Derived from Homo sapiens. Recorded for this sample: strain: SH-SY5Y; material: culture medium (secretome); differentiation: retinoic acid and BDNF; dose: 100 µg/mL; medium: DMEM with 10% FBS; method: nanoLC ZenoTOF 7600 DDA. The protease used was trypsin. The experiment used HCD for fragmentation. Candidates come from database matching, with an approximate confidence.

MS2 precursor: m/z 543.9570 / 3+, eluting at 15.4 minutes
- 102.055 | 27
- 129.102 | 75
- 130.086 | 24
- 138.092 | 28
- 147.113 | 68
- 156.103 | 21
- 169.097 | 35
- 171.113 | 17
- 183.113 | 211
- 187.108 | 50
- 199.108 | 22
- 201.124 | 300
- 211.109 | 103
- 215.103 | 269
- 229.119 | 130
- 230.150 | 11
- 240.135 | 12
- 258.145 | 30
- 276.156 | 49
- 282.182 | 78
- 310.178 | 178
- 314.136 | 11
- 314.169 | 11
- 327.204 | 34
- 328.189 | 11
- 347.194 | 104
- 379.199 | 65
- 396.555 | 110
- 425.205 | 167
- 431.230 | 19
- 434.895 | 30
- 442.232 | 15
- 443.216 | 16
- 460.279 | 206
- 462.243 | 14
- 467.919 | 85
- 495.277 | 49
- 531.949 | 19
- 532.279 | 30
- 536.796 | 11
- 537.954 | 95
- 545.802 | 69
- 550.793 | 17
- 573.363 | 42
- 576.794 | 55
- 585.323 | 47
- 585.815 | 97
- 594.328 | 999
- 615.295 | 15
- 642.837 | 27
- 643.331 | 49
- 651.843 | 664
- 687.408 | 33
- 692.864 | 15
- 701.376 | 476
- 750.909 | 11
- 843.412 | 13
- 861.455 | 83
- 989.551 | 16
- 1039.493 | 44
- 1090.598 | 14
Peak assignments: y1 (147.113) | y2 (276.156) | y3 (347.194) | y4 (460.279) | y5 (573.363) | y6 (687.408) | y7 (861.455) | y7++ (431.230) | y8 (989.551) | y8++ (495.277) | y9 (1090.598) | y9++ (545.802) | y10++ (594.328) | y11++ (651.843) | y11+++ (434.895) | y12++ (701.376) | y12+++ (467.919) | y13++ (750.909) | b2 (229.119) | b3 (328.189) | b4 (443.216) | y1-H2O (129.102) | y1-NH3 (130.086) | y2-H2O (258.145) | y9-H2O++ (536.796) | y10-H2O++ (585.323) | y10-NH3++ (585.815) | y11-H2O++ (642.837) | y11-NH3++ (643.331) | y12-NH3++ (692.864) | b2-H2O (211.109) | b3-H2O (310.178) | b4-H2O (425.205) | b9-H2O (1039.493) | b10-H2O++ (576.794) | a1 (102.055) | a2 (201.124) | precursor-H2O+++ (537.954) | int. PT-CO (171.113) | int. VD-CO (187.108) | int. PT (199.108) | int. VD (215.103) | int. TK (230.150) | int. DPT (314.136) | int. PTK (327.204) | int. DPTK (442.232) | int. PTKC(+71.04)N (615.295)
ID: EVVDPTKC(+71.04)NLLAEK
Posterior probability: 0.90
Alternatives: none
Mods: propionamide on C8 | Explained intensity: 88% | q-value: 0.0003 | From protein: Alpha-2-HS-glycoprotein (AHSG, P12763) | Protein positions: 212-225 | Organism: Bos taurus | Order not fixed by the main ion series: none